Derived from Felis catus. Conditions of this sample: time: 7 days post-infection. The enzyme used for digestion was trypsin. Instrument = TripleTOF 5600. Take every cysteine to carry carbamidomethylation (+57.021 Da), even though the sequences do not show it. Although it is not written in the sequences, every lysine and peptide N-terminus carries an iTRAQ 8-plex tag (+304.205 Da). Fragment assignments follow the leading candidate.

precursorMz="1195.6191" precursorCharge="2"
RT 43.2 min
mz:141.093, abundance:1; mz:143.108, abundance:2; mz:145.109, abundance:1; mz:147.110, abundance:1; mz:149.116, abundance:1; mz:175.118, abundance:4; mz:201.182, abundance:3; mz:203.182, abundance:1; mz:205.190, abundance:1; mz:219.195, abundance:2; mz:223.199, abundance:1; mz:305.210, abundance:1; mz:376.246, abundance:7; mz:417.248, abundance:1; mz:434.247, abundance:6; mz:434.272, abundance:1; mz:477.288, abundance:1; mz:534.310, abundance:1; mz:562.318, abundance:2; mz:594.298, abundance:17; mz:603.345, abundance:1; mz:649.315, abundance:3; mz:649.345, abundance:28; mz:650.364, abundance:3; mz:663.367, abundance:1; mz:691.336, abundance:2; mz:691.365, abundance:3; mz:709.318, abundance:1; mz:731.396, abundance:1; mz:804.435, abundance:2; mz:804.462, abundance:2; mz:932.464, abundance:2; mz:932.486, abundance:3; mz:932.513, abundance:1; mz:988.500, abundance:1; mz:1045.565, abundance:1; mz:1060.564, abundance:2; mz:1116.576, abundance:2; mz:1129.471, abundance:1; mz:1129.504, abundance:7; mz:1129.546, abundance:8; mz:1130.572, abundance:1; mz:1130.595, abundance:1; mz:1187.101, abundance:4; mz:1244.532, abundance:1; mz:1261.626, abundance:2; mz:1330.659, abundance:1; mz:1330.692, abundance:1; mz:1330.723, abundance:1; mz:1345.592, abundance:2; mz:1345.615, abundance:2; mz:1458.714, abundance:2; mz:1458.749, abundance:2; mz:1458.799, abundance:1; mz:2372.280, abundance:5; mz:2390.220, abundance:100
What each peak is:
* 175.118 = y1
* 417.248 = y3
* 603.345 = y5
* 731.396 = y6
* 988.500 = y8
* 1116.576 = y9
* 1330.692 = y11
* 1458.749 = y12
* 434.247 = b1
* 562.318 = b2
* 691.365 = b3
* 804.435 = b4
* 932.486 = b5
* 1060.564 = b6
* 534.310 = a2
* 663.367 = a3
* 1187.101 = prec-NH3++
* 305.210 = whole tag
Interpretation: EQELQQTLQQEQSVLER
Assignment confidence: 99%
Could also be: none in contention
Molecular formula: C93[13C]7H168N29[15N]O37
Theoretical neutral mass: 2389.2392 Da
Protein: Plectin (PYGM, A0ABI7VTX6)
Observed mass: 2389.224 Da